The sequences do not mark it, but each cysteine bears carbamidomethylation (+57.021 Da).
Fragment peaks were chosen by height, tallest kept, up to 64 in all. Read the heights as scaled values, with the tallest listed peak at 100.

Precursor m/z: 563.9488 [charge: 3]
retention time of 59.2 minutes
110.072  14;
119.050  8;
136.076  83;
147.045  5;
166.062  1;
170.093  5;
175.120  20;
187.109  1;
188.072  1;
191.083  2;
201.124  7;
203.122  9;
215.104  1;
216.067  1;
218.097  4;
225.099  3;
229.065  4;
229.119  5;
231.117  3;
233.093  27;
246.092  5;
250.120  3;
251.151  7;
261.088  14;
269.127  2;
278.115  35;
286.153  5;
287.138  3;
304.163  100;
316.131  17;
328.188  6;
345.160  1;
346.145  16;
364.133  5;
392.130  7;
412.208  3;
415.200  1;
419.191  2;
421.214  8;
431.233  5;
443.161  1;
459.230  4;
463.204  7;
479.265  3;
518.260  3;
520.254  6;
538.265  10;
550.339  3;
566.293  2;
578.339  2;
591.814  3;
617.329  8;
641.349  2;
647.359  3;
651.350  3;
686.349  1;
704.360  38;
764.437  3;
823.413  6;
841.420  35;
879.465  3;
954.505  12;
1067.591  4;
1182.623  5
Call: YNMVDIIHSVVDER [0.99]
Elemental formula: C73H116N20O24S; Calculated monoisotopic mass: 1688.8192 Da; Precursor error: +3.2 ppm; Share of listed intensity explained: 79%; Bond coverage: 12 of 13; Order not fixed by the main ion series: Y1-N2
What each peak is: y2 304.163, Y immonium 136.076, y6 704.360, b2 278.115, y7 841.420, y1 175.120, MVD internal 346.145, b2-NH3 261.088, H immonium 110.072, y8 954.505, MV-CO internal 203.122, y5 617.329, y7(2+) 421.214, DI-CO internal 201.124, IH internal 251.151, b3-NH3 392.130, VDI internal 328.188, y7-H2O 823.413, y10 1182.623, DI internal 229.119, y2-H2O 286.153, NM internal 246.092, MVDI internal 459.230, NM-CO internal 218.097, y9 1067.591, HS internal 225.099, y4 518.260, a2 250.120, y7-H2O(2+) 412.208, MV internal 231.117, y2-NH3 287.138, DIIH internal 479.265, y10(2+) 591.814, y11(2+) 641.349, y3 419.191, NMV internal 345.160, VD internal 215.104, y6-H2O 686.349, SV internal 187.109

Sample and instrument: The sample originates from Homo sapiens. Method used for fragmentation: HCD.